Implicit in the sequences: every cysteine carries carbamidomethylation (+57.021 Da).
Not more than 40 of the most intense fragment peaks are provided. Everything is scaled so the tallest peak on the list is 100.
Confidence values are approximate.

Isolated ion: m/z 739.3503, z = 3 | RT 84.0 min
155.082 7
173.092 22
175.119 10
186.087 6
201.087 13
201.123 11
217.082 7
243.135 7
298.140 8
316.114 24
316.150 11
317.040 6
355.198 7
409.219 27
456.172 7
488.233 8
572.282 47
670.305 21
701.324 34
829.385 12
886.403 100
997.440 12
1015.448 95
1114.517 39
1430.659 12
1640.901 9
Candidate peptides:
  AEDLSATVTDVVEGQEYSFR, probability 99%
Mods: none
Elemental formula: C95H146N24O37
Calculated mass: 2215.0281 Da
Intensity explained: 89%
Bond coverage: 10 of 19
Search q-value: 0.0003
Protein match: Titin (Ttn, A2ASS6)
Species: Mus musculus
Observed mass: 2215.029 Da
Order taken from the database: A1-E2, L4-V11, S18-F19
Peak labels: 173.092 a2; 175.119 y1; 186.087 internal GQ; 201.087 b2; 201.123 internal LS; 217.082 internal TD; 298.140 internal DLS-H2O; 316.114 b3; 316.150 internal DLS; 409.219 y3; 572.282 y4; 670.305 b7-H2O; 701.324 y5; 829.385 y6; 886.403 y7; 997.440 y8-H2O; 1015.448 y8; 1114.517 y9

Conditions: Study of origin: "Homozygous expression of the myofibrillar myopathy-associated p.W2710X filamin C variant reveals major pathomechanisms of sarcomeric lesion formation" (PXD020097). Origin (species): Mus musculus. Experimental condition: material: soleus muscle fiber sarcoplasm, laser-microdissected; extract: tryptic digest. Protein cleavage by trypsin. For these measurements the instrument was Q Exactive.